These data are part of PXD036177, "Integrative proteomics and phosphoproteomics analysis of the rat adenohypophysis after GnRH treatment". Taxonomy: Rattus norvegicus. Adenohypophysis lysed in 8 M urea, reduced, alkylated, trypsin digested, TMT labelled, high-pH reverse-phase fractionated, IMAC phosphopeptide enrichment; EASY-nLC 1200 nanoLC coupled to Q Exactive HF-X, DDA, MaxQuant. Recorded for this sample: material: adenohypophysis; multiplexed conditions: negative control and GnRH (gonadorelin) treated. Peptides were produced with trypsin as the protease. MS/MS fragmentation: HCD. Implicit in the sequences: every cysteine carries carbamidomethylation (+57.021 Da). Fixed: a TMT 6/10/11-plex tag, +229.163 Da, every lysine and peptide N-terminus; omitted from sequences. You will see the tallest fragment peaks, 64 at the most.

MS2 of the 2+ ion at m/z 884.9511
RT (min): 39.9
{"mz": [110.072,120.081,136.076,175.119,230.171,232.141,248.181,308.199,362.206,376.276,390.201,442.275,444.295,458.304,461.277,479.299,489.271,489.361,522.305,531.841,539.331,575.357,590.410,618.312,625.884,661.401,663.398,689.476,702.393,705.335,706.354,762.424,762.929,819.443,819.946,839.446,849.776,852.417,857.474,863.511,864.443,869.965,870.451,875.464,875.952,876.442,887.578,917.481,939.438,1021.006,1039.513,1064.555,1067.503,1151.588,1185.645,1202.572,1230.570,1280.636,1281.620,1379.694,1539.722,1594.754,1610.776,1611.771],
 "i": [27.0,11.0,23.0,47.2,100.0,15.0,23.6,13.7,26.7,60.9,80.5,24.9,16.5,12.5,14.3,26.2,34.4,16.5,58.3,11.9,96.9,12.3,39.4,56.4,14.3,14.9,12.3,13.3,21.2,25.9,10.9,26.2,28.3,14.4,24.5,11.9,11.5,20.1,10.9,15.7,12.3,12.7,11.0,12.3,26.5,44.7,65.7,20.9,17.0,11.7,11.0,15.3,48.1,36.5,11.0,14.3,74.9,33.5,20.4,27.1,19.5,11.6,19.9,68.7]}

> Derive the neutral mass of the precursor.
From (m/z − 1.00728) × 2 we get 1767.888 Da.

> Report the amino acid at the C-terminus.
Arginine, symbol R.

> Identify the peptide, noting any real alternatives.
CVESFSQYPPLGR
ID confidence: 99%

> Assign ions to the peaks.
immonium F = 120.081 | immonium Y = 136.076 | y1 = 175.119 | intact tag = 230.171 | y2 = 232.141 | internal-PPL = 308.199 | a1 = 362.206 | b1 = 390.201 | y4 = 442.275 | a2 = 461.277 | b2 = 489.271 | y5-NH3 = 522.305 | y5 = 539.331 | b3 = 618.312 | y6 = 702.393 | b4 = 705.335 | b5 = 852.417 | p-H2O^2 = 875.952 | p-NH3^2 = 876.442 | y8 = 917.481 | b6 = 939.438 | a7 = 1039.513 | y9 = 1064.555 | b7 = 1067.503 | y10 = 1151.588 | a8 = 1202.572 | b8 = 1230.570 | y11 = 1280.636 | y12 = 1379.694 | b12 = 1594.754

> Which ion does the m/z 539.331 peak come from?
You are looking at y5 at m/z 539.331, which corresponds to the last 5 residues (PPLGR), charge 1+.

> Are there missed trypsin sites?
Zero.

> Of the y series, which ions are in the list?
y1, y2, y4, y5, y6, y8, y9, y10, y11 and y12.

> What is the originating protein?
Elongation factor 1-alpha 2 (Eef1a2, P62632), residues 411 to 423 (other genes whose proteins hold it: 1).